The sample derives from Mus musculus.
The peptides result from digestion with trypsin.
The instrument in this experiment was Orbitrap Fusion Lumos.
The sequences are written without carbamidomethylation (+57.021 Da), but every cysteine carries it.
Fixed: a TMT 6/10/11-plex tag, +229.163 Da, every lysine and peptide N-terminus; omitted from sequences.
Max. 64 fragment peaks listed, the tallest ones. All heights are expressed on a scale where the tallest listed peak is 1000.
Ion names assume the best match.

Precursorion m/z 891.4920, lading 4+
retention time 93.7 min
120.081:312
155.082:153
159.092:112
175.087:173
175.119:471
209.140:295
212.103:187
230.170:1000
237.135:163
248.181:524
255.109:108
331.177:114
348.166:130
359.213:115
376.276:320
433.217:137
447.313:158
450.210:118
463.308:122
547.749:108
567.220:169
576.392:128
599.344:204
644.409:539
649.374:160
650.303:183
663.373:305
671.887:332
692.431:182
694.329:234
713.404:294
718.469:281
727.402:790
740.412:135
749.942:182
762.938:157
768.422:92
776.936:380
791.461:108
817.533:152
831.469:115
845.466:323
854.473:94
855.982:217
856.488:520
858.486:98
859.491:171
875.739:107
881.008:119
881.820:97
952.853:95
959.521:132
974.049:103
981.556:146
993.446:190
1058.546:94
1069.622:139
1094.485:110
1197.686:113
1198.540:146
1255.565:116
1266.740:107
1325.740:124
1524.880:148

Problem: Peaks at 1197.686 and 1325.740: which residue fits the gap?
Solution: The residue mass of glutamine (Q) is 128.059, which matches the gap of 128.054.

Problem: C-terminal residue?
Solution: Arginine, symbol R.

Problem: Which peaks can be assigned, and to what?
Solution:
* 175.12 = y1 +R
* 644.41 = y6
* 856.49 = y8 +PD
* 692.43 = y11 2+ +VAK
* 749.94 = y12 2+ +D
* 359.21 = b1 +E
* 1069.62 = b7
* 1197.69 = b8 +Q
* 599.34 = b8 2+
* 1325.74 = b9 +Q
* 663.37 = b9 2+
* 727.40 = b10 2+ +Q
* 776.94 = b11 2+ +V
* 845.47 = b12 2+ +H
* 959.52 = b14 2+ +VE
* 740.41 = b4-NH3
* 981.56 = b6-NH3
* 768.42 = b11-NH3 2+
* 230.17 = tag ion

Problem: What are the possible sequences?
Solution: ELREQLAQQQVHVEM(ox)DVAKPDLTAALR
Est. probability: 99%
Other possibilities: n/a
Another precursor seems to contribute: DSAM(ox)IDDTVVIPSHQVSALAK, 3+, precursor 891.15. Ions: y1 376.28, y2 447.31, b4 650.30, y5 718.47, y6 817.53, b7 993.45, b8 1094.49, y10 1266.74